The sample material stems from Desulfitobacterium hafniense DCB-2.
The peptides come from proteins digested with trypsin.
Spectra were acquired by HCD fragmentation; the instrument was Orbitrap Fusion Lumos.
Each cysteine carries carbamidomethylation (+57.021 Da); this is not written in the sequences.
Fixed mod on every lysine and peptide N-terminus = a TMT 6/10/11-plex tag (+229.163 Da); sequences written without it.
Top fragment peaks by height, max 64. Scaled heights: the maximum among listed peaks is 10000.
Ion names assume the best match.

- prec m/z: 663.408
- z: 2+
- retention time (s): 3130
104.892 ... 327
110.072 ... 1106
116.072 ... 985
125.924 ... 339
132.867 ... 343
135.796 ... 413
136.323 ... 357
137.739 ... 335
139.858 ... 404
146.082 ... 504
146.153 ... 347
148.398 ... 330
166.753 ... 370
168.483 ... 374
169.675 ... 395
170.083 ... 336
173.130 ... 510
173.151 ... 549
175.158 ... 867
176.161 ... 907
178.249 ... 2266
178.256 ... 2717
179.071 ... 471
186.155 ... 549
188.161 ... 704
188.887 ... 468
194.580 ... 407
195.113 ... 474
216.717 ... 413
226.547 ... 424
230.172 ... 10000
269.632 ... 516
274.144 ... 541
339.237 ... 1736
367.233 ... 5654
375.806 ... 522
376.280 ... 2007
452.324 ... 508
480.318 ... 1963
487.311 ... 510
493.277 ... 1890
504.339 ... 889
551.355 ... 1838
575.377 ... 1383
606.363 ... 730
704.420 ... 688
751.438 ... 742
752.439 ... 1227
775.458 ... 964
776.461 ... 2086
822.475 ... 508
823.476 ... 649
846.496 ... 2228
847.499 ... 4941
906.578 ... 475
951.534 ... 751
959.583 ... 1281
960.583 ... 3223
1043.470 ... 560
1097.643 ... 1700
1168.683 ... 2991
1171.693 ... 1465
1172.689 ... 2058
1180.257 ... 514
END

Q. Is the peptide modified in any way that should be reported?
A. No.

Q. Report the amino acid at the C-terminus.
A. Lysine, written K.

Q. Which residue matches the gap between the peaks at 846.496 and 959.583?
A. Taking the difference yields 113.087, in agreement with leucine or isoleucine (L/I), residue mass 113.084.

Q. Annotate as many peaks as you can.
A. 376.280 (y(1) +K), 504.339 (y(2) +Q), 575.377 (y(3) +A), 704.420 (y(4) +E), 775.458 (y(5) +A), 846.496 (y(6) +A), 959.583 (y(7) +I), 367.233 (b(1) +H), 480.318 (b(2) +I), 551.355 (b(3) +A), 751.438 (b(5) +AE), 822.475 (b(6) +A), 487.311 (y(2)-NH3), 339.237 (a(1)), 452.324 (a(2)), 110.072 (imm(H)), 230.172 (cleaved tag)

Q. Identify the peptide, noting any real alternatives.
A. {"HIAAEAQK": "almost certain, 99%"}

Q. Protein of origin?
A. Protein RecA (recA, B8G068), residues 79 to 86.

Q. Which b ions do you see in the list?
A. b1, b2, b3, b5 and b6.

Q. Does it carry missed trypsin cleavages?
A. No missed sites.

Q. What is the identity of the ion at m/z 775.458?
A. m/z 775.458, ion y(5), the last 5 residues (AEAQK), charge 1+.